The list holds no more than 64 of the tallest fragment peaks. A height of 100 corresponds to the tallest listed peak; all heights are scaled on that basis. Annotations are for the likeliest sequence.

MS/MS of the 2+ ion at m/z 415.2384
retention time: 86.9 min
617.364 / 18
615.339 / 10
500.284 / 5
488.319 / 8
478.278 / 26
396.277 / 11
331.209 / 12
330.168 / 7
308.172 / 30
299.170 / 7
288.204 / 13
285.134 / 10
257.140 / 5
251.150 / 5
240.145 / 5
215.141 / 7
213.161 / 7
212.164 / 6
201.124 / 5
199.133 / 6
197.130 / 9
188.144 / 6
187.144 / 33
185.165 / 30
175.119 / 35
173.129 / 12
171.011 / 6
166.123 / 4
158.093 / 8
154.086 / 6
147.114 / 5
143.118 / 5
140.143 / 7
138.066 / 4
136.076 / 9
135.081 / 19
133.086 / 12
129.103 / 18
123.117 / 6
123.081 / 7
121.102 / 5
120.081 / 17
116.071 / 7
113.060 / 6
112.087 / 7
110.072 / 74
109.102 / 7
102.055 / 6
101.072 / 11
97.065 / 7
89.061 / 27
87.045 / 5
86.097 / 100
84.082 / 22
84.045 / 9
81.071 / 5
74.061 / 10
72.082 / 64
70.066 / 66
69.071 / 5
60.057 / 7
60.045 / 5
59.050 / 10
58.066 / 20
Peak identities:
y1: 175.119
y3: 331.209
y4: 478.278
y5: 615.339
y5(2+): 308.172
b2: 215.141
y1-NH3: 158.093
b2-H2O: 197.130
a1: 74.061
a2: 187.144
internal LH: 251.150
internal HF-CO: 257.140
internal HF: 285.134
imm(V): 72.082
imm(L/I): 86.097
imm(H): 110.072
imm(R-NH3): 112.087
imm(F): 120.081
Proposed peptide: TLHFGVR (highly likely, 90%)
PTMs: none | Calculated monoisotopic mass: 828.4606 Da | Precursor error: +2.0 ppm | Intensity explained: 49% | Source protein: Transketolase (tkt, A0QWY0) | Taxon: Mycolicibacterium smegmatis | Neutral mass: 828.462 Da

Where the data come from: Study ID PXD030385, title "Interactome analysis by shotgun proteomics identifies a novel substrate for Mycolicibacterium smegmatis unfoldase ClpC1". Source species: Mycolicibacterium smegmatis MC2 155. Recorded for this sample: strain: MC2155; treatment: anti-FLAG co-immunoprecipitation. For digestion, trypsin was used. Acquisition instrument: Q Exactive.